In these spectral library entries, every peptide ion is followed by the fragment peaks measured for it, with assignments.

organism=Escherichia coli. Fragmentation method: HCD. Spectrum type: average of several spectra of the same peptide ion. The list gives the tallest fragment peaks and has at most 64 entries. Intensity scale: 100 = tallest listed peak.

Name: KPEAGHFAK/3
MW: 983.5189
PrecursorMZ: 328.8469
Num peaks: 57
70.065 19 imm(P)
72.081 4
74.060 7 y1^2
84.045 3 imm(E-18)
84.081 47 imm(K-17)
86.097 9
98.984 100
101.071 1
101.108 1 a1
102.055 4 imm(E)
104.053 4
110.072 7 imm(H)
112.087 1
114.092 1
120.081 6 imm(F)
129.066 1
129.102 17 y1-18
130.087 6 y1-17
136.076 8
141.102 1
143.118 2
147.113 6 y1
155.082 1
158.093 1
174.992 37
175.120 7
176.989 17
198.059 1
199.108 5
201.124 1 y2-17
218.151 2 y2
227.103 3
228.650 2
233.643 2
251.001 3
252.998 5
265.119 1
266.125 1
283.149 2
286.149 1 y8^3
288.151 1
289.159 1
297.158 1
303.215 1
307.500 4
312.172 1
320.147 1
353.680 3
365.219 2 y3
371.189 1 y7-18^2
393.732 1
424.220 1
428.719 3 y8^2
456.295 2
492.222 2
630.338 3 y6
759.381 2 y7
Estimated confidence: confident, 99%

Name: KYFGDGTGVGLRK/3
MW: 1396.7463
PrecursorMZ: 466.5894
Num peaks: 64
101.071 7
110.072 13
120.081 34 imm(F)
125.107 4
129.102 100 y1-18
130.086 10 y1-17
136.076 42 imm(Y)
142.123 14
143.118 6
145.097 5
147.113 14 y1
152.107 6
169.133 4
173.128 44
174.055 9
175.119 16
187.144 21
197.128 18
201.124 11
205.097 5
210.025 7
215.139 13
237.163 10 y4^2
246.182 5
247.144 10
268.165 19
283.144 26
286.698 7 y5^2
288.203 19
292.165 4 b2
311.139 6
315.208 10 y6^2
320.124 5 int. FGD
345.225 28
361.183 8
362.177 6
376.174 4 b7-18^2
394.242 7 y8^2
416.298 8 y3
444.292 5
456.295 5 y4-17
472.276 9
473.320 87 y4
480.268 6 y10^2
501.314 9
517.273 34
553.802 14 y11^2
572.388 14 y5
583.307 5
601.331 4
611.280 6 b5
629.409 38 y6
635.331 7 y12^2
648.313 25
668.301 7 b6
719.350 58
730.365 8
731.375 11
787.477 8 y8
808.360 5 b8-18
820.398 19
826.374 12 b8
830.379 6
959.528 13 y10
Estimated confidence: confident, 99%

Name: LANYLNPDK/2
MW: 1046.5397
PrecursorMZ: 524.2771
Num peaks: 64
74.061 3
84.045 7
84.081 17 imm(K-17)
86.097 100 imm(L/I)
87.056 7 imm(N)
88.040 2 imm(D)
101.072 7
102.055 7
104.053 4
110.072 12
112.087 2
115.087 2
116.071 2
120.081 9
127.087 10
129.066 3
129.102 20 y1-18
130.087 9 y1-17
136.076 20 imm(Y)
141.066 2
143.118 4
147.113 15 y1
155.082 2
157.134 29 a2
158.092 5 int. AN-28
169.134 4
171.113 4
173.092 3
173.129 3
175.090 10
175.119 15
183.113 2
185.129 16 b2
185.165 6
186.088 4 int. AN
187.145 2
196.145 6
197.129 7
199.108 2
199.181 2
201.124 4
211.145 3
212.103 2 int. NP
213.087 3 int. PD
213.160 2
215.139 3
226.119 3
228.135 2 int. LN
244.130 4 y2-18
244.166 4
250.119 7 int. NY-28
262.140 5 y2
278.114 4 int. NY
299.172 5 b3
341.182 3 y3-18
349.151 3 int. ANY
359.193 25 y3
417.214 2
456.210 4 y4-17
473.235 10 y4
586.320 7 y5
749.383 5 y6
863.426 10 y7
934.465 6 y8
Estimated confidence: confident, 99%

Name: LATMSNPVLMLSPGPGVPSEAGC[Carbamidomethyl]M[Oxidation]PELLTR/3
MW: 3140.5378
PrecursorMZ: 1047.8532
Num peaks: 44
226.155 11
268.165 5 b3-18
270.144 14
276.166 11 y2
283.176 8
286.176 7 b3
296.124 6 int. PSE-18
301.787 40
309.155 26 int. PGPG
310.212 6 int. PVL
314.134 7 int. PSE
327.166 5
349.150 8
380.229 40
383.192 6
385.171 6 int. PSEA
389.250 10 y3
409.227 6
426.234 12
441.252 5 int. PVLM
467.261 6
477.246 11
502.335 7 y4
600.280 6 b6-18
618.291 6 b6
728.430 31 y6
738.845 9 y13^2
814.410 6 b8
871.481 10
875.464 5 y7
909.485 7 b9-18
910.471 6 b9-17
927.497 8 b9
942.952 8
958.512 8
1028.518 9 y9-64
1058.535 7 b10
1092.516 18 y9
1099.556 7 y10-64
1142.633 7
1163.552 12 y10
1379.627 4 y12
1412.678 63 y13-64
1476.680 100 y13
Estimated confidence: confident, 99%

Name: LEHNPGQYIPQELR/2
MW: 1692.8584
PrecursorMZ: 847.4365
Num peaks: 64
129.103 4
133.399 4
133.411 2
133.511 2
138.067 2
147.114 2
155.094 2
156.078 2
175.120 6 y1
185.167 4
207.089 3
215.140 2 a2
224.116 5 int. HN-28
226.120 2 int. PQ
226.157 2
235.084 3
249.099 2 int. EH-18
252.111 35 int. HN
267.111 4 int. EH
277.095 1
288.205 8 y2
314.174 11
362.184 6 b3-18
363.141 2 int. EHN-18
380.196 29 b3
381.153 3 int. EHN
392.123 2
409.149 9
449.217 4
466.244 9 a4
476.227 2 b4-18
477.215 2 b4-17
494.239 34 b4
591.301 2
600.825 3 y10^2
625.333 3 y5-17
641.326 2
642.361 36 y5
657.847 2 y11^2
717.869 2 y12-17^2
726.377 15 y12^2
748.386 3 a7
755.446 7 y6
776.372 3 b7
783.409 4
796.384 6
810.395 2
829.923 2
830.426 3
838.438 2 precursor-18^2
838.931 6 precursor-17^2
918.510 10 y7
939.438 5 b8
1035.505 6 b9-17
1045.613 4
1046.588 7
1052.522 8 b9
1103.590 8 y9
1182.623 2
1183.618 3 y10-17
1200.644 100 y10
1297.666 2 y11-17
1314.689 21 y11
1325.658 2
Estimated confidence: confident, 99%

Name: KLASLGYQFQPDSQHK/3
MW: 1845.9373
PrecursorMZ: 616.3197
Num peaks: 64
120.081 99 imm(F)
129.066 9
129.103 68 y1-18
130.087 15 y1-17
136.076 100 imm(Y)
143.118 12 int. LG-28
147.113 25 y1
155.082 7
155.118 8
156.077 8
157.134 41 int. LA-28
158.093 7
159.092 10
165.103 15
171.113 11 int. LG
173.092 7
173.129 9 int. SL-28
175.119 33
183.113 8 int. SL-18
185.128 18 int. LA
193.097 10 int. GY-28
201.124 12 int. SL
213.087 7 int. PD
215.139 8
218.150 21
221.092 8 int. GY
223.156 35
228.136 7
231.113 9
251.151 42
254.151 13
259.108 7
266.161 16 y2-18
284.172 29 y2
292.129 9 int. YQ
325.151 7
329.187 12 int. ASLG
332.209 21
353.220 7
356.174 7 y6^2
499.264 26 y4
513.327 20
537.242 13
565.235 16 int. PDSQH
570.363 31 b6
583.246 14
585.284 26
599.353 14
614.291 11 y5
643.388 7
679.390 13
693.329 11 y6-18
711.344 98 y6
733.430 26 b7
750.448 9
758.417 8
822.379 19 y7-17
859.462 13
861.483 29 b8
862.466 16
960.513 16
986.475 10 y8
1008.550 8 b9
1018.517 9
Estimated confidence: confident, 99%